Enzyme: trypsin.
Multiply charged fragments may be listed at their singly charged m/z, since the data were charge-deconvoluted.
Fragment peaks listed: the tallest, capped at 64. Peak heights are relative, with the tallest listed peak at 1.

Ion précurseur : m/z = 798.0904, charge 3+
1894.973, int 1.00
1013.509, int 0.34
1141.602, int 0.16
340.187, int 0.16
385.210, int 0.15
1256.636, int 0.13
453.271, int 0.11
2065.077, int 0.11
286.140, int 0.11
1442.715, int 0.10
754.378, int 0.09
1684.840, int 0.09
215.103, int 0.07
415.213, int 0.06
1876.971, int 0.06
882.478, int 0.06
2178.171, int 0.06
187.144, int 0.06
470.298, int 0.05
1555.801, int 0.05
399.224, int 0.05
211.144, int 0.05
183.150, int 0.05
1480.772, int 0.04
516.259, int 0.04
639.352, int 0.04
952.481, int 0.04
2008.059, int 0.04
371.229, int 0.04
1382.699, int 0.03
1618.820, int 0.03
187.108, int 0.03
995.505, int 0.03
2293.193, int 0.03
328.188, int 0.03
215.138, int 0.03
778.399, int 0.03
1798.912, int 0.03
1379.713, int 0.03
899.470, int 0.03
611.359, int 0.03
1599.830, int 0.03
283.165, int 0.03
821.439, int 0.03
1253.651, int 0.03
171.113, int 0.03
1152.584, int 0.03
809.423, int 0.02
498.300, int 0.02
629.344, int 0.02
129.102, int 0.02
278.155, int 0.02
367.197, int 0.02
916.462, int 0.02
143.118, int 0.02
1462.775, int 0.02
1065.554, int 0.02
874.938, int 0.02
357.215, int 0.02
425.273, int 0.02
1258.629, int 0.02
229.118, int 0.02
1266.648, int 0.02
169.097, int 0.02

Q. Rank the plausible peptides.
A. VDLGIPLELWDKPSAEITHMK
How sure: 0.99

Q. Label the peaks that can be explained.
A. {"y1-H2O+": 129.102, "int(LG-CO)": 143.118, "int(LG)": 171.113, "int(IP-CO)": 183.150, "a2+": 187.108, "int(IT-CO)": 187.144, "int(IP)": 211.144, "b2+": 215.103, "int(IT)": 215.138, "int(DL)": 229.118, "y2+": 278.155, "int(DLG)": 286.140, "b3+": 328.188, "int(PLE)": 340.187, "a4+": 357.215, "b4-H2O+": 367.197, "b4+": 385.210, "int(DLGI)": 399.224, "y3+": 415.213, "int(IPLE)": 453.271, "a5+": 470.298, "b5+": 498.300, "y4+": 516.259, "y5+": 629.344, "int(PLELW)": 639.352, "int(PLELWD)": 754.378, "y13++": 778.399, "b15-NH3++": 809.423, "b16++": 882.478, "y15++": 899.470, "y8+": 916.462, "y9-H2O+": 995.505, "y9+": 1013.509, "y10+": 1141.602, "y11+": 1256.636, "y12+": 1442.715, "y13+": 1555.801, "y14+": 1684.840, "y16+": 1894.973, "y17+": 2008.059, "y18+": 2065.077, "y19+": 2178.171, "y20+": 2293.193}

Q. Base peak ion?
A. m/z 1894.973, ion y16+, the last 16 residues (PLELWDKPSAEITHMK), charge 1+.